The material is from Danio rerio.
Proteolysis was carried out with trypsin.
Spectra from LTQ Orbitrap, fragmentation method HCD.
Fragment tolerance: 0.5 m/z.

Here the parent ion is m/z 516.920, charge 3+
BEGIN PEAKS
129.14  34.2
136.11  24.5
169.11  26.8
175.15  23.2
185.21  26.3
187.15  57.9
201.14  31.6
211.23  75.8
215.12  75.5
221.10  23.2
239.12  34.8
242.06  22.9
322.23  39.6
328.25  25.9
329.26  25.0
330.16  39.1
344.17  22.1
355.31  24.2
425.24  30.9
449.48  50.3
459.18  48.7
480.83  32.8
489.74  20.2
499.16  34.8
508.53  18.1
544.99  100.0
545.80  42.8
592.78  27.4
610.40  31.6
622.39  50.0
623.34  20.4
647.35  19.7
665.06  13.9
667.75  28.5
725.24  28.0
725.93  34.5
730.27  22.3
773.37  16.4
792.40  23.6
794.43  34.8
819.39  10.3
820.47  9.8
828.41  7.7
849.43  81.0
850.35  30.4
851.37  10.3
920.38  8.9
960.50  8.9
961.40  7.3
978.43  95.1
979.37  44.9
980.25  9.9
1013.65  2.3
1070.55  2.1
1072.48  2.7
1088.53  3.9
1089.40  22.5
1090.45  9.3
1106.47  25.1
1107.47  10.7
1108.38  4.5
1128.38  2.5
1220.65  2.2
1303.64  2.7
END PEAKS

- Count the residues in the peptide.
  Residues: 13.

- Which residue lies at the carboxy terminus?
  R (arginine).

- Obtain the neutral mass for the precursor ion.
  The m/z less the proton mass (1.00728), all multiplied by 3, is 1547.738 Da.

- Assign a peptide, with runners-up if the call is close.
  VDDLQEGGLYHFR
Confidence in the match: almost certain

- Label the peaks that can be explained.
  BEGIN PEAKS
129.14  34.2 [unknown]
136.11  24.5 [immonium Y]
169.11  26.8 [unknown]
175.15  23.2 [y1]
185.21  26.3 [unknown]
187.15  57.9 [a2]
201.14  31.6 [unknown]
211.23  75.8 [unknown]
215.12  75.5 [b2]
221.10  23.2 [unknown]
239.12  34.8 [unknown]
242.06  22.9 [unknown]
322.23  39.6 [y2]
328.25  25.9 [unknown]
329.26  25.0 [unknown]
330.16  39.1 [b3]
344.17  22.1 [unknown]
355.31  24.2 [unknown]
425.24  30.9 [y7++]
449.48  50.3 [unknown]
459.18  48.7 [y3]
480.83  32.8 [unknown]
489.74  20.2 [y8++]
499.16  34.8 [unknown]
508.53  18.1 [unknown]
544.99  100.0 [unknown]
545.80  42.8 [unknown]
592.78  27.4 [unknown]
610.40  31.6 [y10++]
622.39  50.0 [y4]
623.34  20.4 [y4 iso1]
647.35  19.7 [unknown]
665.06  13.9 [unknown]
667.75  28.5 [y11++]
725.24  28.0 [y12++]
725.93  34.5 [unknown]
730.27  22.3 [unknown]
773.37  16.4 [unknown]
792.40  23.6 [y6]
794.43  34.8 [unknown]
819.39  10.3 [unknown]
820.47  9.8 [unknown]
828.41  7.7 [unknown]
849.43  81.0 [y7]
850.35  30.4 [y7 iso1]
851.37  10.3 [unknown]
920.38  8.9 [unknown]
960.50  8.9 [y8-H2O]
961.40  7.3 [unknown]
978.43  95.1 [y8]
979.37  44.9 [y8 iso1]
980.25  9.9 [unknown]
1013.65  2.3 [unknown]
1070.55  2.1 [unknown]
1072.48  2.7 [b10-H2O]
1088.53  3.9 [y9-H2O]
1089.40  22.5 [unknown]
1090.45  9.3 [unknown]
1106.47  25.1 [y9]
1107.47  10.7 [y9 iso1]
1108.38  4.5 [unknown]
1128.38  2.5 [unknown]
1220.65  2.2 [unknown]
1303.64  2.7 [unknown]
END PEAKS

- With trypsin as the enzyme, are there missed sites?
  No site was missed.

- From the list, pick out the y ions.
  y1, y2, y3, y4, y6, y7, y8, y9, y10, y11 and y12.

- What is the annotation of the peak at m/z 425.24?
  The peak at m/z 425.24 is y7++: the last 7 residues (GGLYHFR), charge 2+.

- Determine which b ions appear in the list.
  b2 and b3.